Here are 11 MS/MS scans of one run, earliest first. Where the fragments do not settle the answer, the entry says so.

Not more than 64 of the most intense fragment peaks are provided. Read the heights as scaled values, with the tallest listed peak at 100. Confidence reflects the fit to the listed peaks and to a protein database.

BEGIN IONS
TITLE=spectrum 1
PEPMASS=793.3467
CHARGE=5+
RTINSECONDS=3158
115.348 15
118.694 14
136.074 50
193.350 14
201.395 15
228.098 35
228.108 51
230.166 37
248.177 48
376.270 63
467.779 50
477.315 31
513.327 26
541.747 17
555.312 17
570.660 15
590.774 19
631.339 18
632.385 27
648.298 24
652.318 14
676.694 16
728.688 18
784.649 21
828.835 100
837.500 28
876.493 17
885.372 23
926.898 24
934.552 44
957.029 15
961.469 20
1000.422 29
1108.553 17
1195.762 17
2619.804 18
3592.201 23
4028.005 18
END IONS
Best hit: [+229.1629]-GYEC[+57.0215]RDAVNSC[+57.0215]DITEYC[+57.0215]TGDSGQC[+57.0215]PPNLHK[+229.1629] with an M+1 precursor, probability 55% / another sequence or form, probability 45%
Precursor neutral mass: 3961.697 Da (M+1 peak)
Fragment matches:
136.074: imm(Y)
230.166: intact tag
376.270: y1
467.779: y6^2+
513.327: y2
590.774: b8^2+
828.835: b12^2+
837.500: y5
885.372: b13^2+
926.898: b14-18^2+
934.552: y6
1000.422: b15^2+

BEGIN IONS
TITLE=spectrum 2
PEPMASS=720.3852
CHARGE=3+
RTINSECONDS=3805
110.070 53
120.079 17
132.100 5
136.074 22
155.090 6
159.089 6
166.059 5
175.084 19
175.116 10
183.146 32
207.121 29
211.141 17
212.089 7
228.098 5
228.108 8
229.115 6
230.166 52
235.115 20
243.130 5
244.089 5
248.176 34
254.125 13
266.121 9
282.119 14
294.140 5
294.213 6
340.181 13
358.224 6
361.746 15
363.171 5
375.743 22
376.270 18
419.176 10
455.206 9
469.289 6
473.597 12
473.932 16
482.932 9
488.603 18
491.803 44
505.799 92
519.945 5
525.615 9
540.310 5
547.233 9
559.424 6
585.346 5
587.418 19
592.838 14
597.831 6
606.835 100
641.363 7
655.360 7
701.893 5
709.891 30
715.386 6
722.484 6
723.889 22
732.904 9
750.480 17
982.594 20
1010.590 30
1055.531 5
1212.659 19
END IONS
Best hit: [+229.1629]-K[+229.1629]YPYW[+15.9949]PHQPIENL, probability 90%
Modifications: a TMT 6/10/11-plex tag on the N-terminus, a TMT 6/10/11-plex tag on K1 and oxidation on W5; From protein: ATP synthase peripheral stalk subunit d, mitochondrial (Atp5pd, Q9DCX2); Precursor neutral mass: 2158.134 Da
Fragment matches:
110.070: imm(H)
132.100: y1
136.074: imm(Y)
159.089: imm(W)
183.146: PI-28 internal
207.121: PH-28 internal
211.141: PI internal
229.115: y2-17
230.166: intact tag
235.115: PH internal
243.130: IE internal
244.089: EN internal
266.121: HQ internal
294.213: b1^2+
340.181: PIE internal
363.171: PHQ internal
375.743: b2^2+
505.799: b4^2+
559.424: a1
587.418: b1
597.831: b5-18^2+
606.835: b5^2+
655.360: b6^2+
722.484: a2
723.889: b7^2+
750.480: b2
982.594: a4
1010.590: b4
1212.659: b5

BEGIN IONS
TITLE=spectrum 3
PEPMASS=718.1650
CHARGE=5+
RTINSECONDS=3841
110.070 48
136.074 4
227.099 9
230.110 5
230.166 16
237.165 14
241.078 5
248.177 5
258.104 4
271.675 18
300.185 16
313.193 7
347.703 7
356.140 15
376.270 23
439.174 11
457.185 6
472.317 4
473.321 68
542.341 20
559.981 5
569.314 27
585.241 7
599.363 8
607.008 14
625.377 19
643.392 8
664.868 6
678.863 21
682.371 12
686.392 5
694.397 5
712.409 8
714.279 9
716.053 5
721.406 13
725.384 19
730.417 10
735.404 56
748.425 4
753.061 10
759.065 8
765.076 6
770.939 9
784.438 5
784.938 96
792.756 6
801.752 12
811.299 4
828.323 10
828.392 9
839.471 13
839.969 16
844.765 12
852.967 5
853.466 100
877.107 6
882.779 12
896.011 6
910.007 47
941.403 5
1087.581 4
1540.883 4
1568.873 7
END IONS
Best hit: [+229.1629]-VSIQSRPGSSQLVHIPEETQENISTS[+79.9663]PK[+229.1629], probability 99%
Modifications: a TMT 6/10/11-plex tag on the N-terminus, phosphorylation on S26 and a TMT 6/10/11-plex tag on K28; From protein: Phospholipid phosphatase-related protein type 4 (Plppr4, Q7TME0); Precursor neutral mass: 3585.789 Da
Fragment matches:
110.070: imm(H)
227.099: PE internal
230.110: TQ internal
230.166: intact tag
237.165: y2^2+
258.104: QE internal
271.675: y3-98^2+
356.140: PEE internal
376.270: y1
457.185: PEET internal
473.321: y2
542.341: y3-98
569.314: b14^3+
585.241: PEETQ internal
607.008: b15^3+
643.392: y4-98
678.863: b11^2+
682.371: b17^3+
714.279: PEETQE internal
725.384: b18^3+
730.417: y5-98
735.404: b12^2+
759.065: b19^3+
784.938: b13^2+
801.752: b20^3+
828.392: y5
844.765: b21^3+
853.466: b14^2+
882.779: b22^3+
910.007: b15^2+
1087.581: b18^2+
1540.883: a13
1568.873: b13

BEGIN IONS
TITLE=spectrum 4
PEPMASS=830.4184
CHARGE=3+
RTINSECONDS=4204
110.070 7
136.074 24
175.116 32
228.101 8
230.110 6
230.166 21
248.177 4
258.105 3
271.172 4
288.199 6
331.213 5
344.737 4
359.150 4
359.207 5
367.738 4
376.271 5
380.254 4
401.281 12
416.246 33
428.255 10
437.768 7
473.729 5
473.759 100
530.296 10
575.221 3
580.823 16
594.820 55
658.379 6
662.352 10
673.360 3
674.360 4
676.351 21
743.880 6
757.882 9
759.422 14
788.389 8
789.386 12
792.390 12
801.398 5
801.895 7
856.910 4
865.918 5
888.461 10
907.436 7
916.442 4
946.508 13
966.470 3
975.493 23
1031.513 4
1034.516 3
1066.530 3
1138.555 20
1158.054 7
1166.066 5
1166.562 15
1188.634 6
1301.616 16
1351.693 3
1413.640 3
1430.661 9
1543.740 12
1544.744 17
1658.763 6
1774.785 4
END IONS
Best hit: [+229.1629]-EK[+229.1629]N[+0.9840]DIEYYSETQELLR, probability 99%
Modifications: a TMT 6/10/11-plex tag on the N-terminus, a TMT 6/10/11-plex tag on K2 and deamidation on N3; From protein: Ubiquitin carboxyl-terminal hydrolase CYLD (Cyld, Q80TQ2); Precursor neutral mass: 2488.233 Da
Fragment matches:
136.074: imm(Y)
175.116: y1
230.110: TQ internal
230.166: intact tag
258.105: QE internal
271.172: y2-17
288.199: y2
331.213: a1
359.150: ETQ internal
359.207: b1
401.281: y3
416.246: b3^2+
473.759: b4^2+
530.296: b5^2+
594.820: b6^2+
658.379: y5
676.351: b7^2+
757.882: b8^2+
759.422: y6
792.390: b9-18^2+
801.398: b9^2+
801.895: b9^2+ isotope
856.910: b10-18^2+
865.918: b10^2+
888.461: y7
907.436: b11-18^2+
916.442: b11^2+
946.508: b4
975.493: y8
1138.555: y9
1188.634: b6
1301.616: y10
1351.693: b7
1413.640: y11-17
1430.661: y11
1543.740: y12
1544.744: y12 isotope
1658.763: y13

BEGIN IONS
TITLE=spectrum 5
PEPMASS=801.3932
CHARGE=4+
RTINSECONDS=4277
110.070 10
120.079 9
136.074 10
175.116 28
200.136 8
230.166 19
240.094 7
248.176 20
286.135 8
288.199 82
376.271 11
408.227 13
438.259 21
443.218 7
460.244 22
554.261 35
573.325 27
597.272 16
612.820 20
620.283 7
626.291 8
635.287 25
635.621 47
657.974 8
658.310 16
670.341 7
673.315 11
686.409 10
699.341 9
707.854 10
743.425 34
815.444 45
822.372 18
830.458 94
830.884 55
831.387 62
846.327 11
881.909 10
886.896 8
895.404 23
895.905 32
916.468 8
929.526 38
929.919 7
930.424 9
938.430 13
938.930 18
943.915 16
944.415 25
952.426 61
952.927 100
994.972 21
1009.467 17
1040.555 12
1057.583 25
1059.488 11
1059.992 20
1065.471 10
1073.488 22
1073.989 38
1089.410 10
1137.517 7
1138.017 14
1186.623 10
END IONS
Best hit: [+229.1629]-RVTNDARENEMDENLEQVSGIIGN[+0.9840]LR, probability 98%
Modifications: a TMT 6/10/11-plex tag on the N-terminus and deamidation on N24; From protein: Synaptosomal-associated protein 25 (Snap25, P60879); Precursor neutral mass: 3201.544 Da
Fragment matches:
175.116: y1
230.166: intact tag
286.135: IGN[+0.9840] internal
288.199: y2
408.227: b5^2+
443.218: y4-17
460.244: y4
554.261: b12^3+
573.325: y5
597.272: b13^3+
635.287: b14^3+
635.621: b14^3+ isotope
686.409: y6
699.341: b10-17^2+
707.854: b10^2+
743.425: y7
815.444: b5
822.372: b12-17^2+
830.458: y8
830.884: b12^2+
831.387: b12^2+ isotope
886.896: b13-17^2+
895.404: b13^2+
895.905: b13^2+ isotope
929.526: y9
943.915: b14-17^2+
944.415: b14-17^2+ isotope
952.426: b14^2+
952.927: b14^2+ isotope
1040.555: y10-17
1057.583: y10
1073.488: b16^2+
1073.989: b16^2+ isotope
1137.517: b17^2+
1138.017: b17^2+ isotope
1186.623: y11

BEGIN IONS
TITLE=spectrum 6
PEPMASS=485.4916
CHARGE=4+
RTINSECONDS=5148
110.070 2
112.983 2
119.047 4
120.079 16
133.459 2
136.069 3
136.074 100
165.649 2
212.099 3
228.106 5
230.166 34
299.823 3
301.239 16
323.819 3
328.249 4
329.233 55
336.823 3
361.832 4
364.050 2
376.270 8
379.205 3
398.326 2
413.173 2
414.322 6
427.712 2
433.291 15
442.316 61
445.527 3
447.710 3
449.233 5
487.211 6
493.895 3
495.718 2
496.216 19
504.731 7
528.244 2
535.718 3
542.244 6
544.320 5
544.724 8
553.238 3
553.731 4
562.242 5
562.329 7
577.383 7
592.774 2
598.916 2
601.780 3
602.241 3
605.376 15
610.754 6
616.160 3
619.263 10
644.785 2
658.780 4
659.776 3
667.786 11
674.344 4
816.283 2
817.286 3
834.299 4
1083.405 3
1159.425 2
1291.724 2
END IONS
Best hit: [+229.1629]-VLYPNDNFFEGK[+229.1629] with a calcium ion in place of two protons (+37.947 Da); the site is not settled, probability 90%
Precursor neutral mass: 1937.937 Da
Fragment matches:
120.079: imm(F)
136.074: imm(Y)
212.099: PN internal
230.166: intact tag
301.239: a1
329.233: b1
376.270: y1
414.322: a2
433.291: y2
442.316: b2
447.710: y5^2+
496.216: y6-17^2+
504.731: y6^2+
553.238: y7-18^2+
553.731: y7-17^2+
562.242: y7^2+
577.383: a3
605.376: b3
610.754: y8-17^2+
619.263: y8^2+
658.780: y9-18^2+
667.786: y9^2+

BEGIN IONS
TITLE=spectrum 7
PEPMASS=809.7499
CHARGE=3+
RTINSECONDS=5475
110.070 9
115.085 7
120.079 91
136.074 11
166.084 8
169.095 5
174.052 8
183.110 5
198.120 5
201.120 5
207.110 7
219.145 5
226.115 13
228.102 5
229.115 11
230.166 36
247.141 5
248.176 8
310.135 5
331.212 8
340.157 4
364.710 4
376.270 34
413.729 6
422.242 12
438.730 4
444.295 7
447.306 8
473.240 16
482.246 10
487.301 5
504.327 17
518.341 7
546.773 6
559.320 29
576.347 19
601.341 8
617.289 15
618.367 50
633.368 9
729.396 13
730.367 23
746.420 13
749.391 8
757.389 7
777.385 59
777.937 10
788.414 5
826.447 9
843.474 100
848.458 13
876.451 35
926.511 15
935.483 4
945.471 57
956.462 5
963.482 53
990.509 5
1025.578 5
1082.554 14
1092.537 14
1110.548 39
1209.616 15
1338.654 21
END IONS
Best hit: [+229.1629]-TIDW[+31.9898]VSFVEVM[+15.9949]PQNQK[+229.1629], probability 90%
Modifications: a TMT 6/10/11-plex tag on the N-terminus, dioxidation on W4, oxidation on M11 and a TMT 6/10/11-plex tag on K16; From protein: ATP synthase peripheral stalk subunit d, mitochondrial (Atp5pd, Q9DCX2); Precursor neutral mass: 2426.228 Da
Fragment matches:
120.079: imm(F)
198.120: PQ-28 internal
201.120: ID-28 internal
219.145: FV-28 internal
226.115: PQ internal
229.115: ID internal
230.166: intact tag
247.141: FV internal
331.212: b1
340.157: PQN internal
376.270: y1
413.729: y5-17^2+
422.242: y5^2+
444.295: b2
487.301: y2-17
504.327: y2
559.320: b3
601.341: y3-17
618.367: y3
729.396: y4-17
746.420: y4
749.391: a4
777.385: b4
788.414: prec-64^3+
826.447: y5-17
843.474: y5
848.458: a5
876.451: b5
926.511: y6-64
935.483: a6
945.471: b6-18
963.482: b6
990.509: y6
1025.578: y7-64
1082.554: a7
1092.537: b7-18
1110.548: b7
1209.616: b8
1338.654: b9

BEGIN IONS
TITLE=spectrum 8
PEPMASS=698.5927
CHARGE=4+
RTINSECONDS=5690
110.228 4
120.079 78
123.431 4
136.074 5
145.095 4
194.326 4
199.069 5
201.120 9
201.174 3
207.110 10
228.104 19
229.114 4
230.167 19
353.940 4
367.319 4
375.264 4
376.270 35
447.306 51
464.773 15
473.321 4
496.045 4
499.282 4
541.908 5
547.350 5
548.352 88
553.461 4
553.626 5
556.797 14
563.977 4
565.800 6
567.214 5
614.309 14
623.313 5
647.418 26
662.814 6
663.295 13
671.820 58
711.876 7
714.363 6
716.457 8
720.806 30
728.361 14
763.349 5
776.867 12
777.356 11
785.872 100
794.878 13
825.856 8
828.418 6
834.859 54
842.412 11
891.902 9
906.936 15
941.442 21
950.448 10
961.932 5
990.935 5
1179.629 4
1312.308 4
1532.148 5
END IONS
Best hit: [+229.1629]-EK[+229.1629]PDS[+79.9663]DDDLDIESFVTAK[+229.1629], probability 98%
Modifications: a TMT 6/10/11-plex tag on the N-terminus, a TMT 6/10/11-plex tag on K2, phosphorylation on S5 and a TMT 6/10/11-plex tag on K18; Precursor neutral mass: 2790.342 Da
Fragment matches:
120.079: imm(F)
201.120: VT internal
229.114: DL internal
230.167: intact tag
376.270: y1
447.306: y2
464.773: b4^2+
499.282: b5-98^2+
548.352: y3
556.797: b6-98^2+
614.309: b7-98^2+
647.418: y4
663.295: b7^2+
671.820: b8-98^2+
716.457: b2
720.806: b8^2+
728.361: b9-98^2+
785.872: b10-98^2+
825.856: b10-18^2+
834.859: b10^2+
842.412: b11-98^2+
906.936: b12-98^2+
950.448: b13-98^2+

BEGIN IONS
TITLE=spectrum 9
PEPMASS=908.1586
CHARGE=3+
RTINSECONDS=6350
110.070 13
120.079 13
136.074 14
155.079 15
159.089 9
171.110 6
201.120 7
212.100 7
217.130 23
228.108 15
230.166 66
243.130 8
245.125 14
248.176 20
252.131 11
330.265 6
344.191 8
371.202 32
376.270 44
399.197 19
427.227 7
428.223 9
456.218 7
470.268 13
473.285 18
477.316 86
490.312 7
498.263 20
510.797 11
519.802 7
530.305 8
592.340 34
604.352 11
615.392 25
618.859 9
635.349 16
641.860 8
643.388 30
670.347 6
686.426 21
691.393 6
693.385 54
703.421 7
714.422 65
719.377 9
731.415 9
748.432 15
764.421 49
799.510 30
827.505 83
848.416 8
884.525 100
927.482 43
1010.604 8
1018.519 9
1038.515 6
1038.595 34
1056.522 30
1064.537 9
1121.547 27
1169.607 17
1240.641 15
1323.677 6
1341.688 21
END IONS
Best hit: K[+229.1629]DGLALGPGPFVTALEYATDTK[+229.1629], probability 99%
Modifications: a TMT 6/10/11-plex tag on K1 and a TMT 6/10/11-plex tag on K22; From protein: Haloacid dehalogenase-like hydrolase domain-containing protein 2 (Hdhd2, Q3UGR5); Precursor neutral mass: 2721.454 Da
Fragment matches:
120.079: imm(F)
136.074: imm(Y)
155.079: GP internal
171.110: GL internal
201.120: VT internal
212.100: GPG internal
217.130: PF-28 internal
230.166: intact tag
243.130: LE internal
245.125: PF internal
252.131: PGP internal
330.265: a1
344.191: PFV internal
376.270: y1
399.197: PGPF internal
473.285: b2
477.316: y2
498.263: PGPFV internal
510.797: b9-18^2+
519.802: b9^2+
530.305: b3
592.340: y3
615.392: a4
641.860: b11^2+
643.388: b4
686.426: a5
691.393: b12^2+
693.385: y4
714.422: b5
764.421: y5
799.510: a6
827.505: b6
884.525: b7
927.482: y6
1010.604: a9
1038.515: y7-18
1038.595: b9
1056.522: y7
1169.607: y8
1240.641: y9
1323.677: y10-18
1341.688: y10

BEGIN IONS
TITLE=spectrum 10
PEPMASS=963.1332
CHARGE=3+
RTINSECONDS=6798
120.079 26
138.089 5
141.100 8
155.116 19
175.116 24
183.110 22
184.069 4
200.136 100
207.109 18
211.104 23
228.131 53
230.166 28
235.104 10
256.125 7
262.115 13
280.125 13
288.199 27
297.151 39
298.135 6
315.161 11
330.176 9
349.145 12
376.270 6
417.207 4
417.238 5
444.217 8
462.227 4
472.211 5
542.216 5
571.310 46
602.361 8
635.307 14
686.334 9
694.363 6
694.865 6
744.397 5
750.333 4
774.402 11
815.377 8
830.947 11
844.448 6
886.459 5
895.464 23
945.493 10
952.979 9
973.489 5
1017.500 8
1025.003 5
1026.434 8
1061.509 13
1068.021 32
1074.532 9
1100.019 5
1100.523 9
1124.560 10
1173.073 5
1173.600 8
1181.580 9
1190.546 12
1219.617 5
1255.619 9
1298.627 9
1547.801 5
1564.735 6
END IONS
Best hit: NLSFNITEDELK[+229.1629]EVFEDAM[+15.9949]EIR, probability 90%
Modifications: a TMT 6/10/11-plex tag on K12 and oxidation on M19; From protein: Nucleolin (Ncl, P09405); Precursor neutral mass: 2886.378 Da
Fragment matches:
120.079: imm(F)
175.116: y1
200.136: a2
207.109: SF-28 internal
211.104: b2-17
228.131: b2
230.166: intact tag
235.104: SF internal
262.115: FN internal
288.199: y2
297.151: b3-18
298.135: b3-17
315.161: b3
349.145: SFN internal
417.238: y3
444.217: b4-18
462.227: b4
571.310: y5-64
635.307: y5
686.334: y6-64
750.333: y6
815.377: y7-64
1026.434: y8
1061.509: y9-64
1068.021: y16-64^2+
1100.019: y16^2+
1100.523: y16^2+ isotope
1190.546: y10-64
1547.801: y11-64

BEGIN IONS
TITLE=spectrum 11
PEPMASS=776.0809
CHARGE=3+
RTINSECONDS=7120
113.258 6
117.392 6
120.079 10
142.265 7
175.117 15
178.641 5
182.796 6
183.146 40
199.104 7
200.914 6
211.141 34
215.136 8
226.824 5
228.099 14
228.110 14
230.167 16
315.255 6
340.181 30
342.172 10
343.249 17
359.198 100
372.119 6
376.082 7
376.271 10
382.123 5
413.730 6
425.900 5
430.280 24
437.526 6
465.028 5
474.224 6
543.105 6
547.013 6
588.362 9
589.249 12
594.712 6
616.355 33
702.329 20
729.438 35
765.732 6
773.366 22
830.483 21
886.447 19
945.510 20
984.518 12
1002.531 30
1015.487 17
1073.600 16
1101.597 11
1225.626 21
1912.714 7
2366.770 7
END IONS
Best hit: [+229.1629]-ISWLTN[+0.9840]GVPIEIALDDPSR, probability 99%
Modifications: a TMT 6/10/11-plex tag on the N-terminus and deamidation on N6; From protein: Neuronal cell adhesion molecule (Nrcam, Q810U4); Precursor neutral mass: 2325.221 Da
Fragment matches:
175.117: y1
183.146: PI-28 internal
211.141: PI internal
215.136: LT internal
230.167: intact tag
315.255: a1
340.181: PIE internal
342.172: y3-17
343.249: b1
359.198: y3
430.280: b2
474.224: y4
588.362: a3
589.249: y5
616.355: b3
702.329: y6
729.438: b4
773.366: y7
830.483: b5
886.447: y8
945.510: b6
984.518: b7-18
1002.531: b7
1015.487: y9
1073.600: a8
1101.597: b8
1225.626: y11

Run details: Sample source (organism): Mus musculus. Striatal proteins digested on S-Trap with trypsin/LysC, TMT 11-plex labelled, pooled, high-pH reversed-phase fractionated into 24 fractions; nanoLC on C18 with Orbitrap Exploris 240 plus FAIMS Pro (CV -45/-60), HCD MS/MS. Sample conditions: run type: fraction series; material: striatum; mixed conditions: vehicle + L-dopa and sitagliptin + L-dopa; fraction: fraction 07. Protease used: trypsin. Instrument and fragmentation method: Orbitrap Exploris 240, HCD.